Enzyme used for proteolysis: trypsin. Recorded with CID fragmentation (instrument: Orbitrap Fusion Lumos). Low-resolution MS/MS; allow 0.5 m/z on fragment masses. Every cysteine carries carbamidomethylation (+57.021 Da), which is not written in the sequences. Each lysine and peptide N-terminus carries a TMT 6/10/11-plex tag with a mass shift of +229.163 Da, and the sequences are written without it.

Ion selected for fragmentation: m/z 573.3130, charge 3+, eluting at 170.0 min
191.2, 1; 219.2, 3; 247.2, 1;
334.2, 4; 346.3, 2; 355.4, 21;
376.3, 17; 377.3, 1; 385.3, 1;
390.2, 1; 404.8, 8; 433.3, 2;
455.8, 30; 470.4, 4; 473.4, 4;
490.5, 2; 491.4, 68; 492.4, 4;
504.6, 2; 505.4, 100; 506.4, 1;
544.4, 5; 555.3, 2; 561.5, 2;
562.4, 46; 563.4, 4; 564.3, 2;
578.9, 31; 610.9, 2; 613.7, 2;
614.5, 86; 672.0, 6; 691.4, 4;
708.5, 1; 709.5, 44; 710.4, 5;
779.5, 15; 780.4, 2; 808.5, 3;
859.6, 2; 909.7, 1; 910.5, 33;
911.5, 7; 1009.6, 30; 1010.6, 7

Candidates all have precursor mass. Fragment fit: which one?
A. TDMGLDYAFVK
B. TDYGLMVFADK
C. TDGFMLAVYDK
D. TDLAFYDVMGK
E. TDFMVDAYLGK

B; TDYGLMVFADK. How many b and y ions does each candidate match? 1 for A, 12 for B, 3 for C, 4 for D and 7 for E.

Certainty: near certain
Annotated peaks: y1+ = 376.3; y2+ = 491.4; y3+ = 562.4; y4+ = 709.5; y4++ = 355.4; y5+ = 808.5; y5++ = 404.8; y6++ = 470.4; b5+ = 779.5; b6+ = 910.5; b6++ = 455.8; b7+ = 1009.6; b7++ = 505.4; b8++ = 578.9; b9++ = 614.5; b10++ = 672.0; y2-H2O+ = 473.4; y3-H2O+ = 544.4; y4-H2O+ = 691.4; y1+ isotope = 377.3; y2+ isotope = 492.4; y3+ isotope = 563.4; y4+ isotope = 710.4; b5+ isotope = 780.4; b6+ isotope = 911.5; b7+ isotope = 1010.6